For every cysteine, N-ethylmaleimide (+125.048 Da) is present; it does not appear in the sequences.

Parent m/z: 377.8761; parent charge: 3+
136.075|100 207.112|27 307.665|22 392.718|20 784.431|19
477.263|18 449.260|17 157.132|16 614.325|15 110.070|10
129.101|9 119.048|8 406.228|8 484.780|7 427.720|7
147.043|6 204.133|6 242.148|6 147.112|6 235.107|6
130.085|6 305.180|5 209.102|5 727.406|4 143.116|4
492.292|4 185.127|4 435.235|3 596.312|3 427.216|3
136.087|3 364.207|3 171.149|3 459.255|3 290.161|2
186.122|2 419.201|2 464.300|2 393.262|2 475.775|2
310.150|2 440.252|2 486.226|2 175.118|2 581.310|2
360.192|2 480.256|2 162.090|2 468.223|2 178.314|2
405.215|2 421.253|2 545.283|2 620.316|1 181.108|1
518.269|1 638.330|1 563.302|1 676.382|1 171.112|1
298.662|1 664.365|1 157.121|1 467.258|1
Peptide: YALGLHATTGK (confidence 0.99)
Molecular formula: C51H82N14O15 | Mass error: -1.7 ppm | Intensity explained: 83% | Neutral mass: 1130.606 Da
Matched peaks: 110.07 [imm(H)] | 129.10 [y1-H2O] | 130.09 [y1-NH3] | 136.08 [imm(Y)] | 143.12 [LG-CO internal] | 147.11 [y1] | 157.13 [AL-CO internal] | 171.11 [LG internal] | 181.11 [HA-CO internal] | 185.13 [AL internal] | 186.12 [y2-H2O] | 204.13 [y2] | 207.11 [a2] | 209.10 [HA internal] | 235.11 [b2] | 242.15 [ALG internal] | 298.66 [y6-H2O++] | 305.18 [y3] | 307.67 [y6++] | 310.15 [HAT internal] | 364.21 [y7++] | 392.72 [y8++] | 405.22 [b4] | 406.23 [y4] | 421.25 [LGLH internal] | 440.25 [y9-H2O++] | 449.26 [y9++] | 459.26 [y5-H2O] | 475.78 [y10-H2O++] | 477.26 [y5] | 484.78 [y10++] | 596.31 [y6-H2O] | 614.33 [y6] | 727.41 [y7] | 784.43 [y8]

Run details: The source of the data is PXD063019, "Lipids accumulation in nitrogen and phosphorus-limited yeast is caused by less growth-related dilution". Species in the dataset: Yarrowia lipolytica and Rhodotorula toruloides. Sample details: strain: IFO0880; material: cells; method: label-free data-dependent acquisition, Orbitrap Fusion Lumos. Digestion of the proteins employed trypsin. Peptides were fragmented with HCD.